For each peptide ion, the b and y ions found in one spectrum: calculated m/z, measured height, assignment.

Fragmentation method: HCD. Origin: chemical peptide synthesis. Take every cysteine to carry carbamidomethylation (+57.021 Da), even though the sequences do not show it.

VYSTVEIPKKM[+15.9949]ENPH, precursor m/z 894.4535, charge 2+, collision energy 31
<pre>
156.077 [999] = y1
253.130 [759] = y2
263.139 [579] = b2
350.171 [130] = b3
451.219 [120] = b4
496.215 [100] = y4
498.750 [100] = y8²⁺
679.330 [80] = b6
771.345 [80] = y6
367.172 [70] = y3
550.287 [70] = b5
555.292 [60] = y9²⁺
643.250 [60] = y5
899.440 [60] = y7
763.388 [40] = y13²⁺
</pre>

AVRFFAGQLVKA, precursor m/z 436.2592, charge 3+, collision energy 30
<pre>
218.150 [999] = y2
621.351 [639] = b5
430.302 [440] = y4
692.388 [420] = b6
317.218 [370] = y3
749.409 [320] = b7
615.382 [280] = y6
877.468 [210] = b8
327.214 [150] = b3
686.420 [150] = y7
474.282 [130] = b4
171.113 [90] = b2
558.361 [70] = y5
</pre>

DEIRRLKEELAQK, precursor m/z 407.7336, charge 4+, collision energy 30
<pre>
346.208 [999] = y3
585.317 [999] = b9²⁺
677.378 [690] = b11²⁺
147.113 [452] = y1
456.275 [452] = b7²⁺
641.859 [380] = b10²⁺
459.293 [333] = y4
428.242 [262] = b10³⁺
390.547 [238] = b9³⁺
520.796 [214] = b8²⁺
275.171 [166] = y2
461.953 [143] = y11³⁺
451.921 [119] = b11³⁺
494.607 [119] = b12³⁺
173.608 [95] = y3²⁺
245.077 [95] = b2
347.533 [95] = b8³⁺
230.150 [71] = y4²⁺
335.685 [71] = b5²⁺
392.227 [71] = b6²⁺
588.335 [71] = y5
504.967 [48] = y12³⁺
372.224 [24] = y9³⁺
</pre>

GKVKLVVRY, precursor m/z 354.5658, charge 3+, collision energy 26
<pre>
437.251 [999] = y3
536.319 [789] = y4
649.403 [529] = y5
438.787 [350] = y7²⁺
186.124 [200] = b2
389.253 [180] = y6²⁺
263.689 [170] = b5²⁺
285.192 [130] = b3
338.182 [120] = y2
413.287 [120] = b4
526.371 [110] = b5
313.223 [70] = b6²⁺
268.663 [60] = y4²⁺
325.205 [30] = y5²⁺
502.834 [30] = y8²⁺
777.498 [30] = y6
207.147 [20] = b4²⁺
440.808 [20] = b8²⁺
625.440 [20] = b6
182.081 [10] = y1
219.129 [10] = y3²⁺
</pre>